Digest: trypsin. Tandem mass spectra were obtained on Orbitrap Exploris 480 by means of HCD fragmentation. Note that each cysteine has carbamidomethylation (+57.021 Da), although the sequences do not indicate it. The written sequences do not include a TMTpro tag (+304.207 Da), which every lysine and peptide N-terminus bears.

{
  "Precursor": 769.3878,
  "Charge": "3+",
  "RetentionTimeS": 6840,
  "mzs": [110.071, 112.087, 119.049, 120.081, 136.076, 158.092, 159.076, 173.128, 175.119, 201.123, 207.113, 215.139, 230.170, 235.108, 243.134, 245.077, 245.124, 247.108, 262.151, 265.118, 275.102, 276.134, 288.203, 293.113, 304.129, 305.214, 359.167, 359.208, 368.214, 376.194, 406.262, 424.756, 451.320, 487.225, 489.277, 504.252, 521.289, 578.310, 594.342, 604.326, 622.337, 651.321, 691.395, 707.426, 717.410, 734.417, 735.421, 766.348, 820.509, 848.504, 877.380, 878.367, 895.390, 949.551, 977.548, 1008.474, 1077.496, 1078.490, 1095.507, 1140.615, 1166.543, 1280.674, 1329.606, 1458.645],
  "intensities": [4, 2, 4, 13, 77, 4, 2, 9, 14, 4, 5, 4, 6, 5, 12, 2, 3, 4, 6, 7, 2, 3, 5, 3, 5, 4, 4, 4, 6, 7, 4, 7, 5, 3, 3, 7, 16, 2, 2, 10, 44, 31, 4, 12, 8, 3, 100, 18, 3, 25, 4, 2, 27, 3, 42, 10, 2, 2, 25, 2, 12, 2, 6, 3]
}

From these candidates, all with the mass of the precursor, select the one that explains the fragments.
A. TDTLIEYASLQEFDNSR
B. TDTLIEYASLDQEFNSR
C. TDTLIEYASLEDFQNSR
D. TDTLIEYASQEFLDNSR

Choice C, TDTLIEYASLEDFQNSR. b and y ions matched in the spectrum: 16 for A, 16 for B, 19 for C and 15 for D.

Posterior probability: 0.99
Annotation: 735.421 = b4 | 136.076 = immonium Y | 622.337 = b3 | 977.548 = b6 | 651.321 = y5 | 895.390 = y7 | 848.504 = b5 | 1095.507 = y9 | 766.348 = y6 | 521.289 = b2 | 175.119 = y1 | 120.081 = immonium F | 707.426 = a4 | 243.134 = internal-IE | 1166.543 = y10 | 604.326 = b3-H2O | 1008.474 = y8 | 173.128 = internal-SL-CO | 717.410 = b4-H2O | 376.194 = y3 | 265.118 = internal-EY-CO | 504.252 = y4 | 1329.606 = y11 | 262.151 = y2 | 235.108 = internal-YA | 207.113 = internal-YA-CO | 305.214 = intact tag | 877.380 = y7-H2O | 406.262 = b1 | 359.167 = y3-NH3 | 201.123 = internal-SL | 215.139 = internal-TL | 158.092 = y1-NH3 | 1458.645 = y12 | 293.113 = internal-EY | 820.509 = a5 | 276.134 = internal-FQ | 949.551 = a6 | 487.225 = y4-NH3 | 245.124 = y2-NH3 | 1280.674 = b9-H2O | 1078.490 = y9-NH3 | 878.367 = y7-NH3 | 594.342 = a3 | 1077.496 = y9-H2O | 245.077 = internal-ED | 112.087 = immonium R-NH3 | 1140.615 = b7 | 275.102 = internal-EY-H2O | 159.076 = internal-AS